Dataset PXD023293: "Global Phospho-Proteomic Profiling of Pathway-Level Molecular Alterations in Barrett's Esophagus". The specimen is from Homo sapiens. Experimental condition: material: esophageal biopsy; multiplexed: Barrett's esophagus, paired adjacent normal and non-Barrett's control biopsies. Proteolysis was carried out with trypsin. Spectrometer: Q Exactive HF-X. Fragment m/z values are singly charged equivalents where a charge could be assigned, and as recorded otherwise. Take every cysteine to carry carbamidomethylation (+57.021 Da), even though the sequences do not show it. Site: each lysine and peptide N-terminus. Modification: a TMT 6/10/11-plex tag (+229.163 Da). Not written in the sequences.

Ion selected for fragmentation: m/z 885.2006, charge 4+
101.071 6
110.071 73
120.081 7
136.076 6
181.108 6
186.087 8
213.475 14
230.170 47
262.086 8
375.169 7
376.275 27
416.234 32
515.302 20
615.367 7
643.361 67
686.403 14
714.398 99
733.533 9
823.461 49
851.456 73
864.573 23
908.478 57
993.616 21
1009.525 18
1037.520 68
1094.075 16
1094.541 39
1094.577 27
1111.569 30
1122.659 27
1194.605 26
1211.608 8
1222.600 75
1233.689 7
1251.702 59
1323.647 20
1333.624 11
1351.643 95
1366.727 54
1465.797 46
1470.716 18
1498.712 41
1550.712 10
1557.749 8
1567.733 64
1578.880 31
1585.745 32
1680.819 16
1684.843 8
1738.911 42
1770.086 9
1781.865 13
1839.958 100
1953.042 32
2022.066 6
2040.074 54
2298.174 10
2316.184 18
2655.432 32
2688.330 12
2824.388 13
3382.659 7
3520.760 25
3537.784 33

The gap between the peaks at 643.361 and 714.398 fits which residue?
The residue mass of alanine (A) is 71.037, which matches the gap of 71.037.

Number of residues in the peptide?
25 residues in total.

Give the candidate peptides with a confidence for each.
  ADVQAHGEGQEFSITCLVDEEEMKK	near certain, 99%

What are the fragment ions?
y11 = 1839.958 | b5 = 714.398 | b11 = 1351.643 | b10 = 1222.600 | immonium H = 110.071 | b6 = 851.456 | b8 = 1037.520 | b4 = 643.361 | b13-H2O = 1567.733 | y6 = 1251.702 | b7 = 908.478 | y13 = 2040.074 | y7 = 1366.727 | a6 = 823.461 | intact tag = 230.170 | y8 = 1465.797 | y10 = 1738.911 | b12 = 1498.712 | b9 = 1094.541 | p = 3537.784 | y12 = 1953.042 | b13 = 1585.745 | b2 = 416.234 | y9 = 1578.880 | y1 = 376.275 | y5 = 1122.659 | y14++ isotope = 1094.577 | a10 = 1194.605 | y3 = 864.573 | y4 = 993.616 | b3 = 515.302 | a11 = 1323.647 | a8 = 1009.525 | y15 = 2316.184 | a12 = 1470.716 | y14++ = 1094.075 | b14-H2O = 1680.819 | a5 = 686.403 | b15-H2O = 1781.865 | y20 = 2824.388 | b11-H2O = 1333.624 | y15-H2O = 2298.174 | y2 = 733.533 | int GQ = 186.087 | a13 = 1557.749 | int TC = 262.086 | y6-H2O = 1233.689 | int ITC = 375.169 | immonium F = 120.081 | a4 = 615.367 | y13-H2O = 2022.066 | immonium Q = 101.071

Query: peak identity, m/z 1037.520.
At m/z 1037.520 the ion is b8, which denotes the first 8 residues (ADVQAHGE), charge 1+.

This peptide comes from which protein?
Inter-alpha-trypsin inhibitor heavy chain H1 (ITIH1, P19827), residues 525 to 549.

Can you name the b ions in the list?
b2, b3, b4, b5, b6, b7, b8, b9, b10, b11, b12 and b13.

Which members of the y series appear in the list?
y1, y2, y3, y4, y5, y6, y7, y8, y9, y10, y11, y12, y13, y14, y15 and y20.